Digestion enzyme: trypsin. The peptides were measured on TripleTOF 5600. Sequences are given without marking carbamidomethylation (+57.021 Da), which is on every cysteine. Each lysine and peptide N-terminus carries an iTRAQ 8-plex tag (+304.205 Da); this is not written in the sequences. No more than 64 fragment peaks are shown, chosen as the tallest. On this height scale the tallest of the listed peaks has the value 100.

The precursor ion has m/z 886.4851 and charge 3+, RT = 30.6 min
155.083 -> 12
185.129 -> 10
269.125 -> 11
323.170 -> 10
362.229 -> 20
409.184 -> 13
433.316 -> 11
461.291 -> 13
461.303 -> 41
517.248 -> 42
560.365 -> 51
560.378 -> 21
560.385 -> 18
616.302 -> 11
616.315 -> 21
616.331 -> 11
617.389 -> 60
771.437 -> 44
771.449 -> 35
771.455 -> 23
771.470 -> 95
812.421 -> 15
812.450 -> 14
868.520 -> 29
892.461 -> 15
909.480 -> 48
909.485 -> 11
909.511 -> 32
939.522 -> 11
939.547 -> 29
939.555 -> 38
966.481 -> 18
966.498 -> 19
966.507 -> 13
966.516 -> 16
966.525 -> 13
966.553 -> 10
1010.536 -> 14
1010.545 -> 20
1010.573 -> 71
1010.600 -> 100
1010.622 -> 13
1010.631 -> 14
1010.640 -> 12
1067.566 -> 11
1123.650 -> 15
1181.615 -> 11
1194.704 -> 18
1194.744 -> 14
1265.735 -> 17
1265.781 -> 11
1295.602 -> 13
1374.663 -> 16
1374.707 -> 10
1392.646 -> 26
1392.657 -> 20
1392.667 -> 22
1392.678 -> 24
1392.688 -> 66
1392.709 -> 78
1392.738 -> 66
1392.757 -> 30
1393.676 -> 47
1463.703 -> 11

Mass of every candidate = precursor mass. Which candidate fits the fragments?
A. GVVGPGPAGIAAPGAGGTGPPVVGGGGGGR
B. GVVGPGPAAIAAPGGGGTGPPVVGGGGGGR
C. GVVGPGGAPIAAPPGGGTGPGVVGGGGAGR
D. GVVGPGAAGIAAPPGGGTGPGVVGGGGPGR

Option B.

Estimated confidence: 99%
Assigned peaks: [(1010.600, "b9"), (771.470, "b6"), (1392.688, "y18"), (617.389, "b4"), (560.365, "b3"), (517.248, "y7"), (461.303, "b2"), (939.555, "b8"), (868.520, "b7"), (616.315, "y8"), (362.229, "b1"), (1194.704, "b11"), (1265.735, "b12"), (892.461, "y11-NH3"), (812.450, "y10"), (966.507, "y12"), (155.083, "internal-GP"), (909.485, "y11"), (1181.615, "y15"), (433.316, "a2"), (1067.566, "y13"), (269.125, "internal-PGGG"), (323.170, "internal-PGPA"), (1374.707, "y18-H2O"), (185.129, "internal-AI")]